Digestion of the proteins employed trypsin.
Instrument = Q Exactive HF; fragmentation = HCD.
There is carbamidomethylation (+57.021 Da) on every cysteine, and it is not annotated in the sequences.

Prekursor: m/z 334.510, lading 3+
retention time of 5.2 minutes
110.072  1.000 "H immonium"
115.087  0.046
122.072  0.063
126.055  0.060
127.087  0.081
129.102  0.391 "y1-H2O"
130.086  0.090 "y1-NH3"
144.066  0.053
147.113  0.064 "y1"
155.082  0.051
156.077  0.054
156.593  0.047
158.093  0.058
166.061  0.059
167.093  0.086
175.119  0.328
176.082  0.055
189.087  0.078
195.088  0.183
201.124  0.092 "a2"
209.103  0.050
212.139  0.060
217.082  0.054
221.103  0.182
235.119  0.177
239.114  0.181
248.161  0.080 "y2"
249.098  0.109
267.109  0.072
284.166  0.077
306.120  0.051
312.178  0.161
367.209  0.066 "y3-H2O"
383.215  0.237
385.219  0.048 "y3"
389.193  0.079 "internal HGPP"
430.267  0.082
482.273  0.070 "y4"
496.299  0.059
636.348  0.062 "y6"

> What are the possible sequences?
VEHGPPHTK
Reliability: 90%
Lower-ranked matches: none close

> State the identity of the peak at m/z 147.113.
mz=147.113; ion=y1; description=the last residue (K), charge 1+

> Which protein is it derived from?
Solute carrier family 12 member 7 (Slc12a7, Q9WVL3), residues 680 to 688.